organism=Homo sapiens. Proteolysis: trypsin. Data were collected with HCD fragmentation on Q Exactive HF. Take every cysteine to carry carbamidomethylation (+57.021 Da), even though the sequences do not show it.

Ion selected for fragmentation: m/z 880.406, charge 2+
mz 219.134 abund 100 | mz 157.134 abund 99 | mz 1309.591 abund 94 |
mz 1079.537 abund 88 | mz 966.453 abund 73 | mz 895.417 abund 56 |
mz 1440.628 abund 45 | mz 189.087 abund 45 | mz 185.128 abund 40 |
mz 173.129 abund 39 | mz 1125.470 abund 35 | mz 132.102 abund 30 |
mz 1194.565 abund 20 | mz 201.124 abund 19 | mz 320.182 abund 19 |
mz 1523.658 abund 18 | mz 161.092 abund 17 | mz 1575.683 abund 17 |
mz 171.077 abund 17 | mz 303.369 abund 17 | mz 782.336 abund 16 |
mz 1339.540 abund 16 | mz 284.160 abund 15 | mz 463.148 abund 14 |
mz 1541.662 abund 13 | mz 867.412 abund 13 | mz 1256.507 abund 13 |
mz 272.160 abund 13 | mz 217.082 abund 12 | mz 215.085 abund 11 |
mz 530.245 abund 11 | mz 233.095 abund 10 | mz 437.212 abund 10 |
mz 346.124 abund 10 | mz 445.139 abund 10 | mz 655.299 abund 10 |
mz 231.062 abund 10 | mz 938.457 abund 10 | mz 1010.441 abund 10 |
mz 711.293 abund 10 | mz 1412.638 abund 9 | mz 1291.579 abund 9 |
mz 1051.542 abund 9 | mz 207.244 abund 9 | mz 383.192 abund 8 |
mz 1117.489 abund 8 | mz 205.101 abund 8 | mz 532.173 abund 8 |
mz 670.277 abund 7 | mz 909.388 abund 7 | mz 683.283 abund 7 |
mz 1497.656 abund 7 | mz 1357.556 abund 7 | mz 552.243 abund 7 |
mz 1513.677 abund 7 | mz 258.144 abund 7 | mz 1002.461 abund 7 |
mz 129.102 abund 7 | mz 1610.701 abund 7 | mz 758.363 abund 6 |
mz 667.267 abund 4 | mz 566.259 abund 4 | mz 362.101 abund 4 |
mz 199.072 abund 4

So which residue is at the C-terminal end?
Leucine or isoleucine, written L/I.

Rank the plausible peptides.
* AISEELDHALN(deam)DMTSI (prob. 0.99)

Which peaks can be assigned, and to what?
132.102 is y(1); 219.134 is y(2); 320.182 is y(3); 1002.461 is y(9); 1117.489 is y(10); 1575.683 is y(14); 185.128 is b(2); 272.160 is b(3); 530.245 is b(5); 758.363 is b(7); 895.417 is b(8); 966.453 is b(9); 1079.537 is b(10); 1194.565 is b(11); 1309.591 is b(12); 655.299 is b(12)^2; 1440.628 is b(13); 201.124 is y(2)-H2O; 383.192 is b(4)-H2O; 1291.579 is b(12)-H2O; 1523.658 is b(14)-H2O; 1610.701 is b(15)-H2O; 157.134 is a(2); 938.457 is a(9); 1051.542 is a(10); 1412.638 is a(13); 161.092 is internal TS-CO; 171.077 is internal TS-H2O; 189.087 is internal TS; 199.072 is internal SE-H2O; 205.101 is internal MT-CO; 215.085 is internal MT-H2O; 217.082 is internal SE; 231.062 is internal N(deam)D; 233.095 is internal MT; 346.124 is internal SEE; 362.101 is internal N(deam)DM; 437.212 is internal LDHA; 463.148 is internal N(deam)DMT

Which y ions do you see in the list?
y1, y2, y3, y9, y10 and y14.

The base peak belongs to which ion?
m/z 219.134 is assigned as y(2), that is, the last 2 residues (SI), charge 1+.

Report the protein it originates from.
Tropomyosin alpha-3 chain (TPM3, P06753), residues 270 to 285; it is shared, with other genes numbering 1.

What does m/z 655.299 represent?
m/z 655.299 is b(12)^2: the first 12 residues (AISEELDHALND), charge 2+.